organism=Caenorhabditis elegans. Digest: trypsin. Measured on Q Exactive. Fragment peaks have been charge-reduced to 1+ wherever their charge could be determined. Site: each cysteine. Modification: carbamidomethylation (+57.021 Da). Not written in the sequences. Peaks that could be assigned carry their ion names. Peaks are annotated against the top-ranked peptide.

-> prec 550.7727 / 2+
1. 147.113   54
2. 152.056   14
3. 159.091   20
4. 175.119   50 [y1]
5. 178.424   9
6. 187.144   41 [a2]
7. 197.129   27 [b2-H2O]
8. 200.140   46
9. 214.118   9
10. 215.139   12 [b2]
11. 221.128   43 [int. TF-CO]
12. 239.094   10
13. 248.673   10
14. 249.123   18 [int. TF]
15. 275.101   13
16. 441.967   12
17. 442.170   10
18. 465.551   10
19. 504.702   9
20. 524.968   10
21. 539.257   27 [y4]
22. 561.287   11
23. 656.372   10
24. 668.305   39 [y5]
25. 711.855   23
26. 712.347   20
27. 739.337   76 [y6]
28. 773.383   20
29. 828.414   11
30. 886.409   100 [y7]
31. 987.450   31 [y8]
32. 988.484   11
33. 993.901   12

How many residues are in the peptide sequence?
Its length is 9 residues.

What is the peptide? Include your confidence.
ITFAEYNSR
Match confidence: very high, 99%